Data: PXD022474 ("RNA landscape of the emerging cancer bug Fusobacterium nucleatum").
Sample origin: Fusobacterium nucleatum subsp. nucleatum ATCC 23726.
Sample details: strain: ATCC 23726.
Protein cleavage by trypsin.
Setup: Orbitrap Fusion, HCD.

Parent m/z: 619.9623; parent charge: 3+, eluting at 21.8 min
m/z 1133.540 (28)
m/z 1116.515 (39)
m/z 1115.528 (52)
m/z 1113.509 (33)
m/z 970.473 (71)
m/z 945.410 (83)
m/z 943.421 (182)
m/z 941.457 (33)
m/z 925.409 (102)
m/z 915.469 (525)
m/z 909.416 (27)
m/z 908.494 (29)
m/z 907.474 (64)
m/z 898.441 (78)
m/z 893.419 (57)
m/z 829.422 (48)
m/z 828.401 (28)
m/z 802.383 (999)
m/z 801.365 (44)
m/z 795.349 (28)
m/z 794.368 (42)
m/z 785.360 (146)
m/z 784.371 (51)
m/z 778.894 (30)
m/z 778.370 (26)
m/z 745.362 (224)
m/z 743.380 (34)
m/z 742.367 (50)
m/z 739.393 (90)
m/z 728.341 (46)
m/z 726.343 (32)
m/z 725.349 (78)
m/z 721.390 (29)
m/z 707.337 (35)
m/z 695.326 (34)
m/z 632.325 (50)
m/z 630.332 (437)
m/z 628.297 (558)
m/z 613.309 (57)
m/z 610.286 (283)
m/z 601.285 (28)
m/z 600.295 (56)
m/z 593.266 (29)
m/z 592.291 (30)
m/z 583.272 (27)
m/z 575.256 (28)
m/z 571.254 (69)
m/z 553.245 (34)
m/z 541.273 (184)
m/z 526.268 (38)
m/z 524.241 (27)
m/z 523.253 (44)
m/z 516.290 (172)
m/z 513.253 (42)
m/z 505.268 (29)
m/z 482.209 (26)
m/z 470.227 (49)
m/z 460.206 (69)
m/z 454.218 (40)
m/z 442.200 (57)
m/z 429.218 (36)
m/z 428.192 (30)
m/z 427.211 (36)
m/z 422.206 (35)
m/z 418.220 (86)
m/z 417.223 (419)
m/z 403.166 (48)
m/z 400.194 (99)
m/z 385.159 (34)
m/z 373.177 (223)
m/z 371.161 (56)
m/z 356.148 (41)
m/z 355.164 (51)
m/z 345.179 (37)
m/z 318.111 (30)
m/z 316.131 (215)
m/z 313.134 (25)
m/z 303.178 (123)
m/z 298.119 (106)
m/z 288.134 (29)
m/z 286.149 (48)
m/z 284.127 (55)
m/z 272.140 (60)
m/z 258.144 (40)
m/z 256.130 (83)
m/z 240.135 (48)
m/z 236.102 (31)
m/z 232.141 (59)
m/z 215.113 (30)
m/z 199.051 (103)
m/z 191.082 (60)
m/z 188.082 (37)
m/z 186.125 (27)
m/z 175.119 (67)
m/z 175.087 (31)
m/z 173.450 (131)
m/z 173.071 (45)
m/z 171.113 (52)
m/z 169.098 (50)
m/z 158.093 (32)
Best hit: KEDPASPW(+31.99)LGDNVNAGR
Confidence: strong, 90%
Formula: C78H120N24O29 | Matched intensity: 69% | Protein match: Major outer membrane protein (HMPREF0397_1003, D5RCR8) | Residues: 77-93 | Taxon: Fusobacterium nucleatum | Observed mass: 1856.865 Da | Order not fixed by the main ion series: K1-E2, A5-S6
Fragment annotation: 158.093 is y1-17 | 169.098 is int. PA | 171.113 is int. LG | 175.119 is y1 | 215.113 is y2-17 | 232.141 is y2 | 240.135 is b2-18 | 256.130 is int. PAS | 258.144 is b2 | 284.127 is int. DPA | 286.149 is y3-17 | 288.134 is int. PW(+31.99)-28 | 303.178 is y3 | 316.131 is int. PW(+31.99) | 345.179 is a3 | 355.164 is b3-18 | 356.148 is b3-17 | 373.177 is b3 | 400.194 is y4-17 | 417.223 is y4 | 429.218 is int. PW(+31.99)L | 470.227 is b4 | 516.290 is y5 | 523.253 is b5-18 | 524.241 is b5-17 | 571.254 is int. PASPW(+31.99) | 610.286 is b6-18 | 613.309 is y6-17 | 628.297 is b6 | 630.332 is y6 | 707.337 is b7-18 | 725.349 is b7 | 728.341 is y7-17 | 745.362 is y7 | 784.371 is y8-18 | 785.360 is y8-17 | 802.383 is y8 | 898.441 is y9-17 | 915.469 is y9 | 925.409 is b8-18 | 943.421 is b8 | 1115.528 is y10-18 | 1116.515 is y10-17 | 1133.540 is y10